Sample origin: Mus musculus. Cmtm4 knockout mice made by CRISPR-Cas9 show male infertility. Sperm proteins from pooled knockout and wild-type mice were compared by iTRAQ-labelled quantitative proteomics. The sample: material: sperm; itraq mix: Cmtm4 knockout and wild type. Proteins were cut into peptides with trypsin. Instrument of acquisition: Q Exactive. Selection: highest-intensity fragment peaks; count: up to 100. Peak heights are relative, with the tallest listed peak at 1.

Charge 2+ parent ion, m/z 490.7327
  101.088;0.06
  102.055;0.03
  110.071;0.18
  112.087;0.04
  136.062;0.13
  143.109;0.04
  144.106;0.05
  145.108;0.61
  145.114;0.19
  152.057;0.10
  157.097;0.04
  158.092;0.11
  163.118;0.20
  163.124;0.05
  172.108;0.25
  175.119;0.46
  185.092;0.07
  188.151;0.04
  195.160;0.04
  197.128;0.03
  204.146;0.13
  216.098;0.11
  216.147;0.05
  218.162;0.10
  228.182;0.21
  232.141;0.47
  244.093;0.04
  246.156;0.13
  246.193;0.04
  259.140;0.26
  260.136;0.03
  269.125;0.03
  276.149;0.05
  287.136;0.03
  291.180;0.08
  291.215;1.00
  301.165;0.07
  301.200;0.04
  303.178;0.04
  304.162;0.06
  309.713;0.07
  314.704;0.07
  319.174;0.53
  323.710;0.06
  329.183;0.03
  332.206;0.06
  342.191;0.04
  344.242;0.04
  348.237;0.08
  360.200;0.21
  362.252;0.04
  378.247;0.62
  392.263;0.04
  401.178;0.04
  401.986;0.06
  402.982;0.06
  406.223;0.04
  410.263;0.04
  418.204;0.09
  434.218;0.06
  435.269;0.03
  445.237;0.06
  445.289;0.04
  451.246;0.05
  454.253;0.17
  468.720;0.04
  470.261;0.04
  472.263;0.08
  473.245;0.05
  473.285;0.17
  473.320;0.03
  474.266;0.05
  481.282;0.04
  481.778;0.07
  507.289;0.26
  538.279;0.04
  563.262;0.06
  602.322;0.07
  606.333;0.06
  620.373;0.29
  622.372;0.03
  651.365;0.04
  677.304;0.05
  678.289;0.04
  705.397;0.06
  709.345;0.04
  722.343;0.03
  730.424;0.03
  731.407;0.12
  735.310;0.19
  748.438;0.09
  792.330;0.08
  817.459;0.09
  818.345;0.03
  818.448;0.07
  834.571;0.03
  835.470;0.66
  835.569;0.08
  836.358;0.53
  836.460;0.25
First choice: (+144.10)-TGMENER
Assignment confidence: 90%
Molecular formula: C35[13C]3H65N12[15N]O15S | Share of listed intensity explained: 18% | Organism: Mus musculus | Observed mass: 979.451 Da | Residues the ladder does not order: none
Peaks accounted for: intact tag at 145.108, y1+ at 175.119, y6+ at 735.310, b1+ at 246.156, y1-NH3+ at 158.092, a1+ at 218.162, y3+ at 418.204, y2+ at 304.162, b4+ at 563.262, b3+ at 434.218, b5+ at 677.304, y3-NH3+ at 401.178, y5+ at 678.289, Imm-R-NH3 at 112.087, a3+ at 406.223, b2+ at 303.178, Imm-E at 102.055, y2-NH3+ at 287.136